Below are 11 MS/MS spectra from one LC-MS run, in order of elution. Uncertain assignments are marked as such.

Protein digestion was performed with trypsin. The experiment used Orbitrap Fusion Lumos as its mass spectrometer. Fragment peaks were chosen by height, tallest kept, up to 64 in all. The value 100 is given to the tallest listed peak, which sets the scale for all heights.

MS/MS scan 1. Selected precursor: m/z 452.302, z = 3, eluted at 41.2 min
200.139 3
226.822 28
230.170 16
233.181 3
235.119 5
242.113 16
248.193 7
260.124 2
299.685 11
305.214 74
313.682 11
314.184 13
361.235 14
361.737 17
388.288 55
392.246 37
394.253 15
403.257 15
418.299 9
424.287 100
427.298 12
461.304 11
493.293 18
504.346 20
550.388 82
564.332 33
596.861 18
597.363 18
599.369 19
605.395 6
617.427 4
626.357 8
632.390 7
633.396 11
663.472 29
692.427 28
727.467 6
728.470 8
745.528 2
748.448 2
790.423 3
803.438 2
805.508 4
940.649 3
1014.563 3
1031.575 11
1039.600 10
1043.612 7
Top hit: STAK[+304.2071]LVK[+304.2071] - 0.80
Explained peaks: {"b3-H2O": 242.11, "b3": 260.12, "intact tag": 305.21, "b5-H2O++": 394.25, "b5++": 403.26, "y2": 550.39, "int. TAK[+304.2071]": 605.40, "int. AK[+304.2071]L": 617.43, "y3": 663.47, "b4": 692.43, "b5": 805.51}

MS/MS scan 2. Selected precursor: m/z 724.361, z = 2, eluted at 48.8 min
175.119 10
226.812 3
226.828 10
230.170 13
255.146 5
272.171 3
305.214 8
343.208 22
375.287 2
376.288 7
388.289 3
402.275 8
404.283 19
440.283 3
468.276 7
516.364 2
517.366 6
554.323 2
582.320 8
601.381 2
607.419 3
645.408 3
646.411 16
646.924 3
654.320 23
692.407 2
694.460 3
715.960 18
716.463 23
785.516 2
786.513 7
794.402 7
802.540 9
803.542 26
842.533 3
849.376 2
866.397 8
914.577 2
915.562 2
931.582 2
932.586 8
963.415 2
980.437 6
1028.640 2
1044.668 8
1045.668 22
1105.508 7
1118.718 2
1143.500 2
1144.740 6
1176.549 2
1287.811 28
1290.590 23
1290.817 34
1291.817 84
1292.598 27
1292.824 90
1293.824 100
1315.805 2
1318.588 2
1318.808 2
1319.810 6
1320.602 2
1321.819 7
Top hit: [+304.2071]-YNPDVD[-18.0106]DAPR - 0.45; [+304.2071]-YNPDVDD[-18.0106]APR - 0.45
Positional isomers that this scan does not fully resolve.
Explained peaks (best match): {"y1": 175.12, "y2-NH3": 255.15, "y2": 272.17, "intact tag": 305.21, "y3": 343.21, "a1": 440.28, "b1": 468.28, "a2": 554.32, "b2": 582.32, "y6": 654.32, "b4": 794.40, "y8-NH3": 849.38, "y8": 866.40, "y9-NH3": 963.42, "y9": 980.44, "b7": 1105.51, "b8": 1176.55}

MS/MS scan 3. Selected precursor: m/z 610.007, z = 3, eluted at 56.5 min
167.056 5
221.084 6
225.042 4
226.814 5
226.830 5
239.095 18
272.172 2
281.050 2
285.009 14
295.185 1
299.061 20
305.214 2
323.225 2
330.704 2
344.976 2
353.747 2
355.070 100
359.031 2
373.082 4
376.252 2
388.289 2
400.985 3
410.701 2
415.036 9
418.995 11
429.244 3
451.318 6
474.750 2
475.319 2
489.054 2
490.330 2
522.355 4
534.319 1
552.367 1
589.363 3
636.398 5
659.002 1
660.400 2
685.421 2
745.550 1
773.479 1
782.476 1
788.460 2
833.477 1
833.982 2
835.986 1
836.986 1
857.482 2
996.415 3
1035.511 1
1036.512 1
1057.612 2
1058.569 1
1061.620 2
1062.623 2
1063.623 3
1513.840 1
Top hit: [+304.2071]-GQVADWVN[+0.9840]TTK[+304.2071] - 0.35
Explained peaks: {"intact tag": 305.21, "y1": 451.32, "y2": 552.37, "b3": 589.36, "y3-NH3": 636.40, "b4": 660.40}

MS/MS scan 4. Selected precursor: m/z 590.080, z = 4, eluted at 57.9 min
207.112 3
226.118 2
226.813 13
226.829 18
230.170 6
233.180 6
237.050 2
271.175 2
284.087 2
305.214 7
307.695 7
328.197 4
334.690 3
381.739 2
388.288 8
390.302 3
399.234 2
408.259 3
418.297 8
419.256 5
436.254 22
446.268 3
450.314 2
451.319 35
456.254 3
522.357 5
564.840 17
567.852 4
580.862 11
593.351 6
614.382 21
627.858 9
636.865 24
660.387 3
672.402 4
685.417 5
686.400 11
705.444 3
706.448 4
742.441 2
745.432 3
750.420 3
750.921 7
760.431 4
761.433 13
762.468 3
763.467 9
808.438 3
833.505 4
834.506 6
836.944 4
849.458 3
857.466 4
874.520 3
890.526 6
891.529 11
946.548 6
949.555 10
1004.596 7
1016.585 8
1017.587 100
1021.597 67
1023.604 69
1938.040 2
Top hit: [+304.2071]-MPYK[+304.2071]GSVEN[+0.9840]GAYK[+304.2071] - 0.99
Modified residues: a TMTpro tag on the N-terminus, a TMTpro tag on K4, deamidation on N9 and a TMTpro tag on K13; Formula: C88[13C]21H172N18[15N]6O30S; Intensity explained: 29%
Explained peaks: {"intact tag": 305.21, "y2++": 307.70, "a1": 408.26, "b1": 436.25, "y1": 451.32, "b4++": 564.84, "b5++": 593.35, "y2": 614.38, "b6-H2O++": 627.86, "b6++": 636.87, "y3": 685.42, "b7++": 686.40, "y4": 742.44, "b8++": 750.92, "b9++": 808.44, "b10++": 836.94, "y5": 857.47}

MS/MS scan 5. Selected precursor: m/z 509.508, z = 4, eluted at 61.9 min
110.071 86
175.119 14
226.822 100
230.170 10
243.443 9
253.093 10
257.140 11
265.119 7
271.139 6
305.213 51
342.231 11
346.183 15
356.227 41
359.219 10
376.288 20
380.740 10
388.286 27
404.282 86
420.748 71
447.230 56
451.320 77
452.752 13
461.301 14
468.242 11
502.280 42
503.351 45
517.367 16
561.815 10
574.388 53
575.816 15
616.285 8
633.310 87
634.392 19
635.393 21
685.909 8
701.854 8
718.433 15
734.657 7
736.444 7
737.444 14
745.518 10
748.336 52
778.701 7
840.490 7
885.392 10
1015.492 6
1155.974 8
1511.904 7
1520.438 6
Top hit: [+304.2071]-VIGHEYFHN[+0.9840]WTGNR - 0.99
Modified residues: a TMTpro tag on the N-terminus and deamidation on N9; Formula: C87[13C]7H132N24[15N]2O25; Intensity explained: 61%
Explained peaks: {"immonium H": 110.07, "y1": 175.12, "int. HN[+0.9840]": 253.09, "intact tag": 305.21, "y3": 346.18, "b4++": 356.23, "a1": 376.29, "b1": 404.28, "b5++": 420.75, "y4": 447.23, "b9+++": 468.24, "b6++": 502.28, "b2": 517.37, "b3": 574.39, "b7++": 575.82, "y5-NH3": 616.29, "y5": 633.31, "b9++": 701.85, "y6": 748.34, "b5": 840.49, "y7": 885.39}

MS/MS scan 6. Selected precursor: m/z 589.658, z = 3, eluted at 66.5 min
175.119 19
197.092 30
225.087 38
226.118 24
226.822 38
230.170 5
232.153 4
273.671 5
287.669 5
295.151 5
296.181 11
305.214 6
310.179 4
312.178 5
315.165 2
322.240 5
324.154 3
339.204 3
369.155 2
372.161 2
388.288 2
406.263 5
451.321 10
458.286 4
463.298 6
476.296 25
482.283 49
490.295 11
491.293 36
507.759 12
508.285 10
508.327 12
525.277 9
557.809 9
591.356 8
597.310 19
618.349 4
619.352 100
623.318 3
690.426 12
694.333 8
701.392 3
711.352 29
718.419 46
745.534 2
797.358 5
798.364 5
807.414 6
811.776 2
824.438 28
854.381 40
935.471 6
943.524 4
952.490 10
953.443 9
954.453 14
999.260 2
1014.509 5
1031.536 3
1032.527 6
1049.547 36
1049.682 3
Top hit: [+304.2071]-WQVPQLNN[+0.9840]GIHR - 0.99
Modified residues: a TMTpro tag on the N-terminus and deamidation on N8; Formula: C73[13C]7H124N22[15N]2O21; Intensity explained: 57%
Explained peaks: {"y1": 175.12, "int. PQ": 226.12, "y2-NH3": 295.15, "intact tag": 305.21, "y2": 312.18, "int. PQL": 339.20, "a1": 463.30, "y4": 482.28, "b1": 491.29, "y9++": 525.28, "a2": 591.36, "y5": 597.31, "b2": 619.35, "a3": 690.43, "b3-NH3": 701.39, "y6": 711.35, "b3": 718.42, "y7-NH3": 807.41, "y7": 824.44, "y8-NH3": 935.47, "b5": 943.52, "y8": 952.49, "y9-NH3": 1032.53, "y9": 1049.55}

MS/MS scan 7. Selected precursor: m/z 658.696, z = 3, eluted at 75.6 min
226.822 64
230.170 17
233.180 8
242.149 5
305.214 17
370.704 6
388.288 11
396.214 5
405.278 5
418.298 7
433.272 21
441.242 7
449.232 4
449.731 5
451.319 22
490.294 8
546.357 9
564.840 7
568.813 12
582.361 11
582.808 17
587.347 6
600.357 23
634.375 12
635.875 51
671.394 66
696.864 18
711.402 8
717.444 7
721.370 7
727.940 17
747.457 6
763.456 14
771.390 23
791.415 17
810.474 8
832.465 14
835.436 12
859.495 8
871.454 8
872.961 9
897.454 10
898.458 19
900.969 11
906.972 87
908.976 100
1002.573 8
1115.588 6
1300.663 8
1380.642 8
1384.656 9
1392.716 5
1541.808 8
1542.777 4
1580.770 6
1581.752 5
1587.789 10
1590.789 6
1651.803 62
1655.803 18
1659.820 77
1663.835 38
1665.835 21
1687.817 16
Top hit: none found

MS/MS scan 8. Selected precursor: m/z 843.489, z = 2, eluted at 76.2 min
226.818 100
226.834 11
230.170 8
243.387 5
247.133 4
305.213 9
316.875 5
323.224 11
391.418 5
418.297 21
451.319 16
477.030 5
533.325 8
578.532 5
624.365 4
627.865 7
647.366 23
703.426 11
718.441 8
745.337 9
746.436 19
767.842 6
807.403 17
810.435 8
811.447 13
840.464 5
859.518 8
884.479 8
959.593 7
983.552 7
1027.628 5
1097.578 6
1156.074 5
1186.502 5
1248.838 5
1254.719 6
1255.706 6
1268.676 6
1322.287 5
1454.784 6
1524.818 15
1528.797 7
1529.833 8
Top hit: [+304.2071]-IGLDVGGEW[+3.9949]K[+304.2071] - 0.90
Modified residues: a TMTpro tag on the N-terminus, oxidation to kynurenine on W9 and a TMTpro tag on K10; Formula: C64[13C]14H126N14[15N]4O22; Intensity explained: 22%
Explained peaks: {"intact tag": 305.21, "b1": 418.30, "y1": 451.32, "y2-NH3": 624.37, "b4": 703.43, "y4-NH3": 810.44, "b6": 859.52, "y5": 884.48, "y6": 983.55, "y9": 1268.68}

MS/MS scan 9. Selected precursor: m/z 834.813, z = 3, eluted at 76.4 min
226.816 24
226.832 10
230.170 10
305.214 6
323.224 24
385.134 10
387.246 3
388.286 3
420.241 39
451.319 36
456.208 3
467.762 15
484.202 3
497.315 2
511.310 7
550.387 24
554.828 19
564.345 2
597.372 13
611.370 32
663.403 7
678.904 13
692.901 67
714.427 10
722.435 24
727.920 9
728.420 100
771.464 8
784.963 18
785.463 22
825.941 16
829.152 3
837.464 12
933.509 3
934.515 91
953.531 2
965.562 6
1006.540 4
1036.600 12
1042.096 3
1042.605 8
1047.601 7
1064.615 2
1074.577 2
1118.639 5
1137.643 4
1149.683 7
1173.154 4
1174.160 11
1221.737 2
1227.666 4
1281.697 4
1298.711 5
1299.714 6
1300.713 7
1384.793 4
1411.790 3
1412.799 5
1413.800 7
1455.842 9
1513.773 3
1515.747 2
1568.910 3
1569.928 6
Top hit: [+304.2071]-AQTTDIIAPT[-18.0106]AGIEFHVK[+304.2071] - 0.25; [+304.2071]-AQTTDIIAPTAGIE[-18.0106]FHVK[+304.2071] - 0.10
Positional isomers that this scan does not fully resolve.
Explained peaks (best match): {"intact tag": 305.21, "y1": 451.32, "y2": 550.39, "y10++": 692.90, "y11++": 728.42, "y12++": 784.96, "y12++ isotope": 785.46, "b6": 934.52, "b7": 1047.60, "b8": 1118.64, "b10-NH3": 1281.70, "b10": 1298.71, "b10 isotope": 1299.71, "b10 2nd isotope": 1300.71, "y10": 1384.79, "y11": 1455.84, "y12": 1568.91}

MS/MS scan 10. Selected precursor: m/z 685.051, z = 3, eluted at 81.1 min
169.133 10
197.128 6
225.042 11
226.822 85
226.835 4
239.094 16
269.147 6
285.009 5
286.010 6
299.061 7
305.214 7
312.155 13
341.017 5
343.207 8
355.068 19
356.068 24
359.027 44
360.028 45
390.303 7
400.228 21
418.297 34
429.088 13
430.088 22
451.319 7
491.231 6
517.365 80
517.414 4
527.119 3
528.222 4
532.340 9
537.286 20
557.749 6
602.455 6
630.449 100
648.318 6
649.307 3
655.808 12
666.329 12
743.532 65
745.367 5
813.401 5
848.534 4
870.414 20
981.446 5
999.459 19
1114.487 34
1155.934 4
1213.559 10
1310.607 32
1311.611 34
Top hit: [+304.2071]-LVILPVDQ[+0.9840]GFEHGPAR - 0.99
Modified residues: a TMTpro tag on the N-terminus and deamidation on Q8; Formula: C88[13C]7H150N22[15N]2O26; Intensity explained: 63%
Explained peaks: {"int. PV-CO": 169.13, "int. PV": 197.13, "y5++": 269.15, "intact tag": 305.21, "int. PVD": 312.16, "y3": 343.21, "a1": 390.30, "y4": 400.23, "b1": 418.30, "y9-H2O++": 491.23, "b2": 517.37, "y5": 537.29, "y10++": 557.75, "a3": 602.46, "b3": 630.45, "y6-H2O": 648.32, "y6-NH3": 649.31, "y12++": 655.81, "y6": 666.33, "b4": 743.53, "y7": 813.40, "y8": 870.41, "y9-H2O": 981.45, "y9": 999.46, "y10": 1114.49, "y11": 1213.56, "y12": 1310.61, "y12 isotope": 1311.61}

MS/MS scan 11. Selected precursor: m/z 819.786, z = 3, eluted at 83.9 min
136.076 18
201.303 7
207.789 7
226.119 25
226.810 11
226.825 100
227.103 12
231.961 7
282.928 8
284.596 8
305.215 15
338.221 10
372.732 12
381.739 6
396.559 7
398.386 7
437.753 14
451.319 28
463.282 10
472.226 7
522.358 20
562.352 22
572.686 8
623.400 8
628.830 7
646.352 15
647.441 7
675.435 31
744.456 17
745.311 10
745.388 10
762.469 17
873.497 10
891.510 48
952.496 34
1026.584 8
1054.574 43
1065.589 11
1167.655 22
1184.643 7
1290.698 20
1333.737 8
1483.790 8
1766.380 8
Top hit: [+304.2071]-ASVLSEYLPQISNNN[+0.9840]AK[+304.2071] - 0.45; [+304.2071]-ASVLSEYLPQISNN[+0.9840]NAK[+304.2071] - 0.30; [+304.2071]-ASVLSEYLPQISN[+0.9840]NNAK[+304.2071] - 0.25
Positional isomers that this scan does not fully resolve.
Explained peaks (best match): {"immonium Y": 136.08, "int. PQ": 226.12, "intact tag": 305.22, "y1": 451.32, "b2": 463.28, "y2": 522.36, "b3": 562.35, "a4": 647.44, "b4": 675.44, "b5-H2O": 744.46, "b5": 762.47, "b6-H2O": 873.50, "b6": 891.51, "y6": 952.50, "a7": 1026.58, "b7": 1054.57, "y7": 1065.59, "b8": 1167.66, "y9": 1290.70}